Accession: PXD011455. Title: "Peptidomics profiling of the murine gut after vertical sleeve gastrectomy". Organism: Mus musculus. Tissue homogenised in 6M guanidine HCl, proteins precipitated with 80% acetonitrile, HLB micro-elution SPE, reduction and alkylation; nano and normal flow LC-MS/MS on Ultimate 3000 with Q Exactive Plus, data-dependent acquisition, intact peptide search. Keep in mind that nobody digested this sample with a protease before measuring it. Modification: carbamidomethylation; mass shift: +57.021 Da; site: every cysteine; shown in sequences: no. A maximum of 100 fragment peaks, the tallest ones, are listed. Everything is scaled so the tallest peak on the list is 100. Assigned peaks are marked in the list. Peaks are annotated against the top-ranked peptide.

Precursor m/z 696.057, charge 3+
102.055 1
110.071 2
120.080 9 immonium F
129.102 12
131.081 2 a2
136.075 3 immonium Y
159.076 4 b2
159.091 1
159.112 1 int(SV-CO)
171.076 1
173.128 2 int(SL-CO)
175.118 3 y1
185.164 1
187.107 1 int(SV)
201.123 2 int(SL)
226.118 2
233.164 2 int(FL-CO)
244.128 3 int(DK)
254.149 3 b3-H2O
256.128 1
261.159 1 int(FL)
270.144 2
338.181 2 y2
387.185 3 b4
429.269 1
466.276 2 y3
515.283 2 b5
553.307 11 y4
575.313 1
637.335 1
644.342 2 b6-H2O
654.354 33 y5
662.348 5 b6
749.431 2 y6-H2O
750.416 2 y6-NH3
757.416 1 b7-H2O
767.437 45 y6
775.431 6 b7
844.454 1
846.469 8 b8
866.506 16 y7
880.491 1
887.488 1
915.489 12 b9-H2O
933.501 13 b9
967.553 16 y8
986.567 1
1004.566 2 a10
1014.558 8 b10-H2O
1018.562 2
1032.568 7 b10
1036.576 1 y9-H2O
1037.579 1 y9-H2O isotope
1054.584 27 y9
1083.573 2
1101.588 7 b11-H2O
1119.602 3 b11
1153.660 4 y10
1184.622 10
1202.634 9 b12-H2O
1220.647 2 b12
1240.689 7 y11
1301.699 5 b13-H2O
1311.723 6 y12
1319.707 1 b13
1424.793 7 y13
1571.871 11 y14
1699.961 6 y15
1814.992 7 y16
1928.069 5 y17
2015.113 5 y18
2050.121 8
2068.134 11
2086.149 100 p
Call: ASLDKFLASVSTVLTSKYR
Assignment confidence: 0.50
Runners-up: ASLDKFIASVSTVLTSKYR (0.50)